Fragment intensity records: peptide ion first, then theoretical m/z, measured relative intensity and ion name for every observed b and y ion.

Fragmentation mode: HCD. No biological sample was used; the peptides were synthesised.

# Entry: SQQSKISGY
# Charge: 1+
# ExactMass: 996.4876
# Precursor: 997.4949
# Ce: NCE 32
#m/e | int | ion
182.081 | 44 | y1
216.098 | 684 | b2
344.156 | 403 | b3
431.188 | 394 | b4
559.283 | 227 | b5
567.314 | 206 | y5
654.346 | 744 | y6
672.367 | 1000 | b6
759.400 | 263 | b7
816.421 | 88 | b8

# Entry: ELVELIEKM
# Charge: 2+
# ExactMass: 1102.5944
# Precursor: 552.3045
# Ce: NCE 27
#m/e | int | ion
150.058 | 147 | y1
243.134 | 533 | b2
278.153 | 424 | y2
342.202 | 181 | b3
381.707 | 16 | y6^2+
407.196 | 433 | y3
431.241 | 159 | y7^2+
471.245 | 88 | b4
487.783 | 20 | y8^2+
520.280 | 536 | y4
584.329 | 136 | b5
633.364 | 688 | y5
697.413 | 41 | b6
762.407 | 1000 | y6
826.456 | 51 | b7
861.475 | 810 | y7
974.559 | 34 | y8

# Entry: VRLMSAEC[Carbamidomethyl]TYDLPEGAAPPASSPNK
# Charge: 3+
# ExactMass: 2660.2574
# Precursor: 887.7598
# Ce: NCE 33
#m/e | int | ion
147.113 | 27 | y1
350.685 | 20 | y7^2+
358.208 | 121 | y3
399.211 | 155 | y8^2+
445.241 | 54 | y4
500.301 | 58 | b4
532.273 | 76 | y5
603.310 | 30 | y6
611.807 | 174 | y13^2+
658.370 | 67 | b6
663.794 | 50 | b11^2+
700.362 | 164 | y7
787.413 | 179 | b7
797.415 | 1000 | y8
868.452 | 197 | y9
939.489 | 54 | y10
947.444 | 71 | b8
996.511 | 218 | y11
1048.491 | 59 | b9
1125.553 | 88 | y12
1222.606 | 358 | y13
1326.582 | 752 | b11
1439.666 | 327 | b12
1613.781 | 25 | y16

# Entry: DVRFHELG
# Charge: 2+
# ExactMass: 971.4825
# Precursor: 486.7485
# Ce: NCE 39
#m/e | int | ion
189.123 | 238 | y2
215.103 | 47 | b2
328.169 | 903 | b5^2+
371.204 | 287 | b3
392.690 | 614 | b6^2+
429.235 | 36 | y7^2+
449.233 | 56 | b7^2+
455.225 | 25 | y4
518.272 | 267 | b4
655.331 | 1000 | b5
758.394 | 48 | y6
784.374 | 275 | b6

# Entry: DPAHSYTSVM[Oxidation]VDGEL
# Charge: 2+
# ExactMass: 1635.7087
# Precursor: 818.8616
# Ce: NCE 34
#m/e | int | ion
132.102 | 315 | y1
213.087 | 144 | b2
421.183 | 720 | b4
430.183 | 112 | b8^2+
479.717 | 234 | b9^2+
508.215 | 487 | b5
532.261 | 115 | y5
553.235 | 438 | b10^2+
671.278 | 509 | b6
772.326 | 534 | b7
859.358 | 507 | b8
958.427 | 703 | b9
1105.462 | 1000 | b10
1204.530 | 212 | b11

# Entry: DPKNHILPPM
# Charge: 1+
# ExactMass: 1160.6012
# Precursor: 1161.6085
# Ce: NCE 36
#m/e | int | ion
213.087 | 32 | b2
247.111 | 137 | y2
341.182 | 110 | b3
344.164 | 448 | y3
455.225 | 126 | b4
457.248 | 47 | y4
592.284 | 408 | b5
705.368 | 747 | b6
707.391 | 35 | y6
818.452 | 1000 | b7
915.505 | 45 | b8
1012.557 | 23 | b9
1046.582 | 151 | y9